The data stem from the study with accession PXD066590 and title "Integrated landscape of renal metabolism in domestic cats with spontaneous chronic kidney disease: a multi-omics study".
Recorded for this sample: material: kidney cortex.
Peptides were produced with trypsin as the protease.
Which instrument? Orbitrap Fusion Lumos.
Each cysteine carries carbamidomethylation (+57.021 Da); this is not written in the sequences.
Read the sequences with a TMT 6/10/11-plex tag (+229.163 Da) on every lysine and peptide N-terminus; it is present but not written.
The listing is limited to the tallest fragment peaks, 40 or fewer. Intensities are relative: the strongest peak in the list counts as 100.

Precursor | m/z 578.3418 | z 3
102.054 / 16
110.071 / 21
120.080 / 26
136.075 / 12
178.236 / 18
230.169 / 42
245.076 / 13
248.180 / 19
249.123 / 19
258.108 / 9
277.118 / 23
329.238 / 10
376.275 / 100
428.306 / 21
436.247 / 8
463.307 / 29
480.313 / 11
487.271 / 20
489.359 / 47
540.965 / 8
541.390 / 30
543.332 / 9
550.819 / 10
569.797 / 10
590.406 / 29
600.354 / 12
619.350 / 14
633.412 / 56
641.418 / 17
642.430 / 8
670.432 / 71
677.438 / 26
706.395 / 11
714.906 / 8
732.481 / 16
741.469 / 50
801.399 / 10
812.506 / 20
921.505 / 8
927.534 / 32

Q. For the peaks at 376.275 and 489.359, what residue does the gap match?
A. Gap 113.084: leucine or isoleucine (L/I), residue mass 113.084.

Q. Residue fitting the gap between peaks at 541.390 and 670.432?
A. Here the gap is 129.042, a match for glutamate (E) with its residue mass of 129.043.

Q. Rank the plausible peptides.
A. {"VVLEAADESTLK": "high"}

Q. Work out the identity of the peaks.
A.
102.05: E immonium
230.17: cleaved tag
245.08: internal DE
258.11: internal AAD
329.24: b1+
376.28: y1+
428.31: b2+
489.36: y2+
541.39: b3+
590.41: y3+
642.43: a4+
670.43: b4+
677.44: y4+
741.47: b5+
812.51: b6+
921.51: y6+
927.53: b7+

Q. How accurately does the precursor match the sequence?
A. Theoretical m/z = 578.3414, thus error = +0.7 ppm.

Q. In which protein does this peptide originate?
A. peptidyl-tRNA hydrolase (PTRHD1, A0ABI7WXJ5), residues 81 to 92.

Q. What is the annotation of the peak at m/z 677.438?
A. The annotation at m/z 677.438 is y4+, which stands for the last 4 residues (STLK), charge 1+.

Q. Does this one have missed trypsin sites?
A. Count: 0.